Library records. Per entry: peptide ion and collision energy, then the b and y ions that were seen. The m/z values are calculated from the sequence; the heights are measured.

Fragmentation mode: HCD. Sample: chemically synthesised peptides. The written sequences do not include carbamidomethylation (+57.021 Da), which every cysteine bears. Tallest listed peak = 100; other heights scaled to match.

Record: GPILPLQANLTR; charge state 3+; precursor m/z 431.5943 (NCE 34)
155.081 53% "b2"
175.119 44% "y1"
268.166 73% "b3"
276.167 7% "y2"
381.250 66% "b4"
389.251 27% "y3"
456.767 10% "y8++"
478.302 80% "b5"
503.294 54% "y4"
574.331 100% "y5"
591.386 34% "b6"
702.389 36% "y6"
719.445 7% "b7"
815.473 12% "y7"
912.526 8% "y8"

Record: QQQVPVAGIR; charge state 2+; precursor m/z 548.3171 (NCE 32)
175.119 5% "y1"
257.124 9% "b2"
306.695 8% "y6++"
345.224 2% "y3"
385.183 4% "b3"
416.262 6% "y4"
515.330 3% "y5"
612.383 100% "y6"
711.451 15% "y7"
839.510 24% "y8"

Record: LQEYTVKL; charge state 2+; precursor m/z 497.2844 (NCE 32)
132.102 20% "y1"
242.150 80% "b2"
260.197 100% "y2"
359.265 21% "y3"
371.193 19% "b3"
431.737 26% "b7++"
460.313 27% "y4"
623.376 35% "y5"
752.419 85% "y6"
862.467 13% "b7"
880.477 39% "y7"

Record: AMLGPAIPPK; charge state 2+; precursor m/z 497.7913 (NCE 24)
147.113 13% "y1"
203.085 56% "b2"
244.166 4% "y2"
311.700 19% "y6++"
316.169 12% "b3"
341.218 98% "y3"
373.190 5% "b4"
396.753 18% "y8++"
462.273 9% "y9++"
541.280 8% "b6"
622.392 36% "y6"
654.364 21% "b7"
679.414 76% "y7"
751.417 13% "b8"
792.498 100% "y8"

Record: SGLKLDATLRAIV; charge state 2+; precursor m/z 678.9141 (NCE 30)
118.086 3% "y1"
145.061 2% "b2"
231.170 5% "y2"
258.145 10% "b3"
386.240 12% "b4"
458.309 6% "y4"
499.324 28% "b5"
528.314 14% "b10++"
550.345 46% "y10++"
563.833 30% "b11++"
571.393 8% "y5"
606.887 19% "y11++"
614.351 14% "b6"
620.375 60% "b12++"
635.398 7% "y12++"
672.440 16% "y6"
685.388 5% "b7"
743.477 32% "y7"
858.504 80% "y8"
971.588 100% "y9"
1099.683 13% "y10"
1126.658 6% "b11"

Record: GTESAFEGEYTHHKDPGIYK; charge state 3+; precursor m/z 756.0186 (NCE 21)
147.113 4% "y1"
159.076 14% "b2"
288.119 5% "b3"
375.151 7% "b4"
446.188 12% "b5"
577.334 39% "y5"
593.257 7% "b6"
679.846 5% "y11++"
722.299 7% "b7"
772.878 35% "y13++"
837.400 35% "y14++"
845.361 37% "b15++"
910.934 100% "y15++"
946.452 34% "y16++"
989.968 42% "y17++"
1054.490 26% "y18++"